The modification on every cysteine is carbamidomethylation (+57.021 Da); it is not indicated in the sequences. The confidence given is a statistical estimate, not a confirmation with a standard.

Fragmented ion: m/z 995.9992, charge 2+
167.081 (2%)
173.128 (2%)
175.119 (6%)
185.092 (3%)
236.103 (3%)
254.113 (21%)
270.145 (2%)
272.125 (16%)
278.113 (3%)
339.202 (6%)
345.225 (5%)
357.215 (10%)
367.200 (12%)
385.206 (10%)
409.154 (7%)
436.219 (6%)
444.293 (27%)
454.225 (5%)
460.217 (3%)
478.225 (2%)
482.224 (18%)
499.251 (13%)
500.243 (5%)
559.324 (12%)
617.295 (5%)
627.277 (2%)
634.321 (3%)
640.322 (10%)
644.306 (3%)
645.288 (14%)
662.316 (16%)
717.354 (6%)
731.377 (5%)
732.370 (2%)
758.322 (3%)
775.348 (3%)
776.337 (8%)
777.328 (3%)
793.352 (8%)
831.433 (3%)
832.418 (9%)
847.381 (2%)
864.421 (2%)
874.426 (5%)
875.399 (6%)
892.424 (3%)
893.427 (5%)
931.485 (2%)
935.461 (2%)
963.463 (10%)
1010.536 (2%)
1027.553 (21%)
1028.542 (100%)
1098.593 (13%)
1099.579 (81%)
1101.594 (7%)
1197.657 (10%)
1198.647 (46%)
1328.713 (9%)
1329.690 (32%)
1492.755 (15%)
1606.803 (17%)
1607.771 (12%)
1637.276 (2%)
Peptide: PSSINYMVAPVTGN(deam)DVGIR - 0.99
Elemental formula: C86H139N23O29S
Bond coverage: 15 of 18
Protein: Syntenin-1 (SDCBP, O00560)
Order taken from the database: P1-S2, G13-N14, G17-I18
Assignments:
167.081 (2%) [b2-H2O]
173.128 (2%) [?]
175.119 (6%) [y1]
185.092 (3%) [b2]
236.103 (3%) [?]
254.113 (21%) [b3-H2O]
270.145 (2%) [?]
272.125 (16%) [b3]
278.113 (3%) [internal NY]
339.202 (6%) [?]
345.225 (5%) [y3]
357.215 (10%) [a4]
367.200 (12%) [b4-H2O]
385.206 (10%) [b4]
409.154 (7%) [internal NYM]
436.219 (6%) [?]
444.293 (27%) [y4]
454.225 (5%) [?]
460.217 (3%) [?]
478.225 (2%) [?]
482.224 (18%) [b5-NH3]
499.251 (13%) [b5]
500.243 (5%) [?]
559.324 (12%) [y5]
617.295 (5%) [?]
627.277 (2%) [?]
634.321 (3%) [a6]
640.322 (10%) [?]
644.306 (3%) [b6-H2O]
645.288 (14%) [b6-NH3]
662.316 (16%) [b6]
717.354 (6%) [?]
731.377 (5%) [y7]
732.370 (2%) [?]
758.322 (3%) [?]
775.348 (3%) [b7-H2O]
776.337 (8%) [b7-NH3]
777.328 (3%) [?]
793.352 (8%) [b7]
831.433 (3%) [?]
832.418 (9%) [y8]
847.381 (2%) [?]
864.421 (2%) [?]
874.426 (5%) [b8-H2O]
875.399 (6%) [b8-NH3]
892.424 (3%) [b8]
893.427 (5%) [?]
931.485 (2%) [y9]
935.461 (2%) [a9]
963.463 (10%) [b9]
1010.536 (2%) [y10-H2O]
1027.553 (21%) [?]
1028.542 (100%) [y10]
1098.593 (13%) [?]
1099.579 (81%) [y11]
1101.594 (7%) [?]
1197.657 (10%) [?]
1198.647 (46%) [y12]
1328.713 (9%) [?]
1329.690 (32%) [y13]
1492.755 (15%) [y14]
1606.803 (17%) [y15]
1607.771 (12%) [?]
1637.276 (2%) [?]

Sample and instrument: The sample was taken from Homo sapiens. The protease used was trypsin. These are HCD spectra.